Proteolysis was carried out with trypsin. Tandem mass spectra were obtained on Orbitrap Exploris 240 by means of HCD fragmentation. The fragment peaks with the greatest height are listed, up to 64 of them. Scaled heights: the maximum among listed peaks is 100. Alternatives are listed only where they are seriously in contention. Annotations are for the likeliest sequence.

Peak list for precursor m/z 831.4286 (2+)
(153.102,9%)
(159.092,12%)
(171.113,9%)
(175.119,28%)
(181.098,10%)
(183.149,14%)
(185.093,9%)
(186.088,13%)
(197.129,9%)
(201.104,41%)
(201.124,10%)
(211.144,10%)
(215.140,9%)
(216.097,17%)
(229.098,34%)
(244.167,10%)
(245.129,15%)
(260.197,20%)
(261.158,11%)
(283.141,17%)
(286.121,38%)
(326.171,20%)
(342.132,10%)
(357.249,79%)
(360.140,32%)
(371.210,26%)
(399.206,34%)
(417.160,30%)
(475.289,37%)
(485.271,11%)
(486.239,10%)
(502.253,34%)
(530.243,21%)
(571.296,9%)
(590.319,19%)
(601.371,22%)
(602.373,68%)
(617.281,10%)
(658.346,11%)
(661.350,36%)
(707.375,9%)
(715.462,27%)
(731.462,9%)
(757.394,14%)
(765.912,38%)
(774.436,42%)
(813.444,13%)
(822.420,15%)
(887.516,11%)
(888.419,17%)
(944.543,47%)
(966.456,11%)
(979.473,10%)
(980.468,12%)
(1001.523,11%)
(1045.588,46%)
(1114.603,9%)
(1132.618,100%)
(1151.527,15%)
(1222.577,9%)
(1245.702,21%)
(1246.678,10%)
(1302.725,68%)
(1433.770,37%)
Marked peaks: y_2 +IK at 260.197; y_4 +SQ at 475.289; y_5 +D at 590.319; y_6 +A at 661.350; y_7 +I at 774.436; y_8 +I at 887.516; y_9 +G at 944.543; y_10 +T at 1045.588; y_11 +S at 1132.618; y_12 +L at 1245.702; y_13 +G at 1302.725; y_14 +M at 1433.770; y_15^2 +P at 765.912; b_2 +MP at 229.098; b_3 +M at 360.140; b_4 +G at 417.160; b_5 +L at 530.243; b_6 +S at 617.281; b_9 +TGI at 888.419; b_10 +I at 1001.523; y_7-17 at 757.394; y_11-18 at 1114.603; b_3-18 at 342.132; a_2 at 201.104; a_5 at 502.253; p-18^2 at 822.420; int(GL) at 171.113; int(LS) at 201.124; int(SQ) at 216.097; int(PMG) at 286.121; int(PMGL) at 399.206; int(PMGLS) at 486.239
Possible sequences:
  MPMGLSTGIIADSQIK (0.90)
Modifications: none
Molecular formula: C71H124N18O23S2
Calculated mass: 1660.8528 Da
Backbone bonds with an ion: 13 of 15
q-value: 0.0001
Residues the ladder does not order: S13-Q14, I15-K16